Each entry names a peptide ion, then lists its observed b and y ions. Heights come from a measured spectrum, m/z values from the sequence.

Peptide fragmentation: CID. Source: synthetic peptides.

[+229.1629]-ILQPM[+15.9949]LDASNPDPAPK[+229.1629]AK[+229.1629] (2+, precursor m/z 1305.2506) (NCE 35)
447.313   10 "y2";
456.338   30 "b2";
584.397   110 "b3";
777.456   30 "y11^2";
828.485   20 "b5";
901.624   200 "y4";
941.569   20 "b6";
972.661   20 "y5";
1013.556   20 "y15^2";
1056.596   160 "b7";
1069.713   999 "y6";
1082.098   10 "b16^2";
1117.616   30 "b17^2";
1127.633   20 "b8";
1134.127   30 "y17^2";
1184.740   20 "y7";
1214.665   20 "b9";
1281.793   170 "y8";
1328.708   150 "b10";
1395.836   60 "y9";
1482.868   40 "y10";
1540.788   589 "b12";
1553.905   200 "y11";
1668.932   40 "y12";
1708.878   60 "b14"

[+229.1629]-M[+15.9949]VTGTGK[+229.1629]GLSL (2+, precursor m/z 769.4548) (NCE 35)
377.206   250 "b1";
389.239   10 "y4";
476.274   170 "b2";
481.298   20 "y8^2";
531.821   20 "y9^2";
575.339   360 "b7^2";
577.322   200 "b3";
581.356   50 "y10^2";
603.849   270 "b8^2";
634.343   70 "b4";
660.391   959 "b9^2";
703.908   999 "b10^2";
735.391   100 "b5";
746.497   170 "y5";
792.412   20 "b6";
803.519   260 "y6";
904.567   120 "y7";
961.588   440 "y8";
1062.636   500 "y9";
1161.704   390 "y10";
1319.776   180 "b9"

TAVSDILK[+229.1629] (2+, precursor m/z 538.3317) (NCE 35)
173.092   30 "b2";
272.160   80 "b3";
359.193   60 "b4";
376.276   769 "y1";
402.755   20 "y5^2";
452.289   170 "y6^2";
474.219   170 "b5";
487.808   70 "y7^2";
489.360   999 "y2";
587.304   460 "b6";
602.444   180 "y3";
700.388   370 "b7";
717.471   160 "y4";
804.503   300 "y5";
903.571   20 "y6"

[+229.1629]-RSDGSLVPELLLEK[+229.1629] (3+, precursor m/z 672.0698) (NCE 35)
294.669   110 "b3^2";
309.705   20 "y3^2";
366.247   40 "y4^2";
376.276   350 "y1";
423.238   180 "b6^2";
473.303   739 "b2";
487.310   80 "y6^2";
505.318   999 "y2";
521.298   60 "b8^2";
535.837   539 "y7^2";
585.819   519 "b9^2";
588.330   40 "b3";
618.402   969 "y3";
642.361   779 "b10^2";
685.429   60 "y10^2";
698.904   989 "b11^2";
713.940   20 "y11^2";
731.486   430 "y4";
732.384   130 "b5";
755.446   629 "b12^2";
819.967   529 "b13^2";
844.570   170 "y5";
845.468   170 "b6";
944.536   709 "b7";
973.613   40 "y6";
1070.666   350 "y7";
1170.632   40 "b9";
1283.716   50 "b10";
1396.800   20 "b11";
1426.872   30 "y11"

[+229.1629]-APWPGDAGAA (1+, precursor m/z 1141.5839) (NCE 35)
398.260   30 "b2";
558.252   420 "y7";
584.339   310 "b3";
681.392   20 "b4";
738.414   50 "b5";
744.331   40 "y8";
841.384   440 "y9";
853.441   999 "b6";
924.478   140 "b7";
981.499   110 "b8";
1052.536   380 "b9"

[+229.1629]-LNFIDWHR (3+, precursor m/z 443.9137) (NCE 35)
156.593   30 "y2^2";
175.119   110 "y1";
249.632   230 "y3^2";
307.146   170 "y4^2";
312.178   120 "y2";
343.254   669 "b1";
363.688   90 "y5^2";
437.222   10 "y6^2";
457.297   210 "b2";
498.257   260 "y3";
578.311   90 "b7^2";
604.366   949 "b3";
613.284   999 "y4";
717.450   40 "b4";
726.368   50 "y5";
832.477   140 "b5";
1018.556   10 "b6"